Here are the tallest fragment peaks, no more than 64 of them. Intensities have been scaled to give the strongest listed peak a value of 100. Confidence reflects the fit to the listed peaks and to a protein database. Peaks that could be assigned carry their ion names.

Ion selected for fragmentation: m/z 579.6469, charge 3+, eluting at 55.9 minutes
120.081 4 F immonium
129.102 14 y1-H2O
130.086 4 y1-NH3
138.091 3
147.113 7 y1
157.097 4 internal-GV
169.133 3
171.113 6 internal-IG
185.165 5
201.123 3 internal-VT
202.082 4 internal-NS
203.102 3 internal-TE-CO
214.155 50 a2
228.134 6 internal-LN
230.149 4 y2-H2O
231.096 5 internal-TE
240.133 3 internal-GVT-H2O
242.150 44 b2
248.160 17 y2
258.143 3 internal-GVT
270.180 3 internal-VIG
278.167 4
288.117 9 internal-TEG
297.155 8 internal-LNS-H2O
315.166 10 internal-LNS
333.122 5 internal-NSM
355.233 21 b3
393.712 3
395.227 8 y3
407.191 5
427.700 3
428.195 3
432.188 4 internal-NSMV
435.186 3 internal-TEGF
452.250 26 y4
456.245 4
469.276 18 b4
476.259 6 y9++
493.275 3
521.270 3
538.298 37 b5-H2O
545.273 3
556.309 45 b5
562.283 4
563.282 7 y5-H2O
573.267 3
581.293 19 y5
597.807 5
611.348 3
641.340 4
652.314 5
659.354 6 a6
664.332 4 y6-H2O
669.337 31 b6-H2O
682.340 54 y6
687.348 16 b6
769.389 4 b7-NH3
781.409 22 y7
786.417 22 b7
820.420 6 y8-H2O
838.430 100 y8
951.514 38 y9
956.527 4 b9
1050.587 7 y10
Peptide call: (+57.02)-ALLNSMVIGVTEGFTK
Estimated confidence: 75%
Runners-up: -

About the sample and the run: Conditions of this sample: method: data-dependent acquisition. Enzyme used for proteolysis: trypsin. Note that fragmentation was by HCD.